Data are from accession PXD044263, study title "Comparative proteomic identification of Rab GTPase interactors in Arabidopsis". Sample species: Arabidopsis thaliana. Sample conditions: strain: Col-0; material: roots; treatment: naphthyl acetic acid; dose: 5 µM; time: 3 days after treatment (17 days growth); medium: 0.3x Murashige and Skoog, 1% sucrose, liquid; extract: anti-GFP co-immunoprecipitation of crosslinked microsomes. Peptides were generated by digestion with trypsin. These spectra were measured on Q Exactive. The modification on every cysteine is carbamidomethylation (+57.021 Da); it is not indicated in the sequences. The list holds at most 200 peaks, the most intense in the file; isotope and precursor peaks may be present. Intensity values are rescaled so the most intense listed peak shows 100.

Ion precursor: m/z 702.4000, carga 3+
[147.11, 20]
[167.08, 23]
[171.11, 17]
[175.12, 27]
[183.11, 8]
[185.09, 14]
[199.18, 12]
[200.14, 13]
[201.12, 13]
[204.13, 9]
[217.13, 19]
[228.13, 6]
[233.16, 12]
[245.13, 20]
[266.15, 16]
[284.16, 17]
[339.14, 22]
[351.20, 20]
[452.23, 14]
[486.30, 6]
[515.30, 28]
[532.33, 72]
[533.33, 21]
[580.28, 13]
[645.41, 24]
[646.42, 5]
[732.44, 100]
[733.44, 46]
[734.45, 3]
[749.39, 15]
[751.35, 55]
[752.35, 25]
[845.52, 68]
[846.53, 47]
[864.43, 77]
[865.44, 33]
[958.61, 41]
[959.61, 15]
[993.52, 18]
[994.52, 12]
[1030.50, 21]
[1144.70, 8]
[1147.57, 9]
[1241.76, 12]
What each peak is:
m/z 175.12: y_1 +R
m/z 532.33: y_4 +PFI
m/z 645.41: y_5 +L
m/z 732.44: y_6 +S
m/z 845.52: y_7 +L
m/z 958.61: y_8 +I
m/z 1144.70: y_10 +SV
m/z 1241.76: y_11 +P
m/z 339.14: b_3 +SNH
m/z 452.23: b_4 +L
m/z 580.28: b_5 +Q
m/z 751.35: b_7 +GN
m/z 864.43: b_8 +I
m/z 1147.57: b_11 +PSV
m/z 515.30: y_4-17
m/z 1030.50: b_10-18
m/z 167.08: int PS-18
m/z 183.11: int LS-18
m/z 185.09: int PS
m/z 200.14: int NI-28
m/z 201.12: int LS
m/z 217.13: int PF-28
m/z 228.13: int NI
m/z 245.13: int PF
m/z 266.15: int PSV-18
m/z 284.16: int PSV
m/z 533.33: y_4 isotope
m/z 733.44: y_6 isotope
m/z 734.45: y_6 2nd isotope
m/z 752.35: b_7 isotope
m/z 846.53: y_7 isotope
m/z 865.44: b_8 isotope
m/z 959.61: y_8 isotope
Peptide call: SNHLQGNIPSVILSLPFIR
Confidence: very high, 99%
PTMs: none | Molecular formula: C96H157N27O26 | Calculated mass: 2104.1793 Da | Error: -0.5 ppm | Explained intensity: 86% | Bonds covered: 12 of 18 | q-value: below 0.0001 | Order not fixed by the main ion series: S1-H3, G6-N7, S10-V11, P16-I18